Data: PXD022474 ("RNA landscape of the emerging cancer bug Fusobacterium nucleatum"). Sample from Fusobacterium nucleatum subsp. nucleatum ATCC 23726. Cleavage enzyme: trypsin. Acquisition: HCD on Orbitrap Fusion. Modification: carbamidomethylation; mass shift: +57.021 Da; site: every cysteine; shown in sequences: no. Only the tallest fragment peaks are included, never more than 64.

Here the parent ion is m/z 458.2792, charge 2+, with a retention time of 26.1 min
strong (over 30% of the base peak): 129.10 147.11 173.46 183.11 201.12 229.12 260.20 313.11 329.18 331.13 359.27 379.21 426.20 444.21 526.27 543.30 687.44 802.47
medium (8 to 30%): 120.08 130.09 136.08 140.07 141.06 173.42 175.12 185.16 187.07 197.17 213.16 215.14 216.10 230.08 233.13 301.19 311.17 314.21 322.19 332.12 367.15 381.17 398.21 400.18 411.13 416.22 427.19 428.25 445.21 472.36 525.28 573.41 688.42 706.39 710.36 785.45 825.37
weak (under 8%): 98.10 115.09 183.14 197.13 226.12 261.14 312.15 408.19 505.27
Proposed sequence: IDNTLVLK (confidence 99%)
Molecular formula: C41H74N10O13 | Error: +0.2 ppm | Bonds covered: 6 of 7 | Protein: Creatinase (HMPREF0397_1178, D5RD93) | Neutral mass: 914.544 Da
Marked peaks:
802.47: y7
444.21: b4
260.20: y2
331.13: DNT internal
426.20: b4-H2O
147.11: y1
201.12: a2
359.27: y3
229.12: b2
129.10: y1-H2O
329.18: NTL internal
687.44: y6
313.11: DNT-H2O internal
130.09: y1-NH3
428.25: NTLV internal
785.45: y7-NH3
472.36: y4
314.21: TLV internal
416.22: a4